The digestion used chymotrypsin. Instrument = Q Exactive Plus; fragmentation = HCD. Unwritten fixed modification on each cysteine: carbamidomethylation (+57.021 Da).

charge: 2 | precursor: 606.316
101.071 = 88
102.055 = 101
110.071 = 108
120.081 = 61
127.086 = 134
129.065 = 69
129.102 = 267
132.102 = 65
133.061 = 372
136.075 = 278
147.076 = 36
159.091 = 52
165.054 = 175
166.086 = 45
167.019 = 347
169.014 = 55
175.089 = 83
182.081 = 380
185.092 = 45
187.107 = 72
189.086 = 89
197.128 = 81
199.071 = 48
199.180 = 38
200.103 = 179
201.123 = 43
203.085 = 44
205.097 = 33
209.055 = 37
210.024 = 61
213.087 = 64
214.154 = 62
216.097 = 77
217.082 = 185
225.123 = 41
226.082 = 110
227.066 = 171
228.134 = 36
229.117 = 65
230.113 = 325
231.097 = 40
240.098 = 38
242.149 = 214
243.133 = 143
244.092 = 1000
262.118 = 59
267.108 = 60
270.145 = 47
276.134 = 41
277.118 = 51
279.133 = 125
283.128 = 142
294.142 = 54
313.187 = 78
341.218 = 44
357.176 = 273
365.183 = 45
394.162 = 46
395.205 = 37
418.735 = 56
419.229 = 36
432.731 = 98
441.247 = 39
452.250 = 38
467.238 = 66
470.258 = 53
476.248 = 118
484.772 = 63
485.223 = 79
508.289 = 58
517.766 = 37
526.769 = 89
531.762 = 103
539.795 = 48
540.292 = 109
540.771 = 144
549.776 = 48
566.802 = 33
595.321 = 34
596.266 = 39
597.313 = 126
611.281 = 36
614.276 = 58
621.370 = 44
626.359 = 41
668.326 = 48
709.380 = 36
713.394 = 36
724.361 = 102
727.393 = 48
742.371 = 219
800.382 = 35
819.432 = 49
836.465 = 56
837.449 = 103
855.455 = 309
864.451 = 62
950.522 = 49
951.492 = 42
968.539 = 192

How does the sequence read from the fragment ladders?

Precursor record: m/z 606.316 | charge 2+ | neutral mass 1210.617 Da.

y series, C-terminal end first, starting from the mass of water plus a proton (19.018):
y1 132.102: +113.084 = L/I
y? 614.276: +482.174 = a gap of unknown composition
y? 742.371: +128.095 = K
y? 855.455: +113.084 = L/I
y? 968.539: +113.084 = L/I
MH+ minus the last y ion: 243.09 = maybe D + Q, or E + N, or G + W; order not shown

b ladder from the N-terminus, baseline proton = 1.007:
b2 244.092: +243.085 = maybe D + Q, or E + N, or G + W; order not shown
b3 357.176: +113.084 = L/I
b4 470.258: +113.082 = L/I
b6 727.393: +257.135 = maybe A + W, or E + K, or R + T; order not shown
b7 864.451: +137.058 = H
b8 951.492: +87.041 = S
The last b ion falls 242.12 short of MH+ minus water, which corresponds to maybe E + L/I, or K + N; order not shown

From b 727.393, y 614.276 and the neutral mass: 129.04 = E
From b 951.492, y 132.102 and the neutral mass: 129.04 = E

Reading, N- to C-terminus: [gap 243.085]LLKEHSEL (unresolved stretches are given as masses). Mass does not tell L from I, so L stands for either.

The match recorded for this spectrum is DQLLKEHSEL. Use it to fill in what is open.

DQ accounts for the 243.085 gap (calc. 243.086).
The peptide's calculated mass is 1210.619 Da.

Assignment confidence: 99%
Fragment matches: 244.092 b2, 855.455 y7, 357.176 b3, 742.371 y6, 242.149 internal QL, 968.539 y8, 217.082 internal SE, 227.066 b2-NH3, 540.771 b9 2+, 243.133 y2-H2O, 597.313 prec-H2O 2+, 476.248 b8 2+, 226.082 b2-H2O, 540.292 y9-NH3 2+, 110.071 imm H, 837.449 y7-H2O, 531.762 b9-H2O 2+, 724.361 y6-H2O, 102.055 imm E, 432.731 b7 2+, 189.086 internal SE-CO, 101.071 imm Q, 216.097 a2, 467.238 b8-H2O 2+, 132.102 y1, 484.772 y8 2+, 864.451 b7, 214.154 internal QL-CO, 267.108 internal EH, 508.289 internal LKEH, 614.276 y5, 836.465 a7, 470.258 b4, 950.522 y8-H2O, 539.795 y9-H2O 2+, 727.393 b6, 199.071 internal SE-H2O, 951.492 b8, 596.266 y5-H2O, 452.250 b4-H2O, 395.205 internal KEH, 419.229 y7-H2O 2+, 709.380 b6-H2O